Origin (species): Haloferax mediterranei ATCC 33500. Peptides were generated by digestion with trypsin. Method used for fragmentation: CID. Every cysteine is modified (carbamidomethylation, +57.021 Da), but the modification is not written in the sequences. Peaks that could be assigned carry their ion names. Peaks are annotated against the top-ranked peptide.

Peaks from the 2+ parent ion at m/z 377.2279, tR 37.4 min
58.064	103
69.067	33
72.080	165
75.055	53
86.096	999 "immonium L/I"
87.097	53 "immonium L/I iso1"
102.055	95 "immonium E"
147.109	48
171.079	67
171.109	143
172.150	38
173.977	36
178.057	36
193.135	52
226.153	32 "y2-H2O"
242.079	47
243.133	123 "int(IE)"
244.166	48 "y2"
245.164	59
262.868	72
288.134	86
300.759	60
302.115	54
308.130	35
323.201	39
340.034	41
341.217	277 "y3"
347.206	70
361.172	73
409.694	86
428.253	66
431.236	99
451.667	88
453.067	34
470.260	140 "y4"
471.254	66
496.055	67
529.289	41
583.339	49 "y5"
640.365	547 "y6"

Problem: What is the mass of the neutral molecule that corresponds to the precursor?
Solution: The value is 752.441 Da, the product of (m/z − 1.00728) and 2.

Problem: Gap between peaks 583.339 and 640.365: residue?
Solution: The peaks are 57.026 apart, matching glycine (G) with residue mass 57.021.

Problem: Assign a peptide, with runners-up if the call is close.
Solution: LGIEPPK (99%)

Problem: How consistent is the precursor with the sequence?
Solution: Calculated m/z 377.2289 implies an error of -2.6 ppm.

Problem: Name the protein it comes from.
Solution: AAA family ATPase (spoVK, I3R831), residues 219 to 225; number of other genes with the same peptide: 2.

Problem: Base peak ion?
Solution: That peak, m/z 86.096, is immonium L/I: the immonium ion of leucine or isoleucine.

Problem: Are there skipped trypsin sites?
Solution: Zero.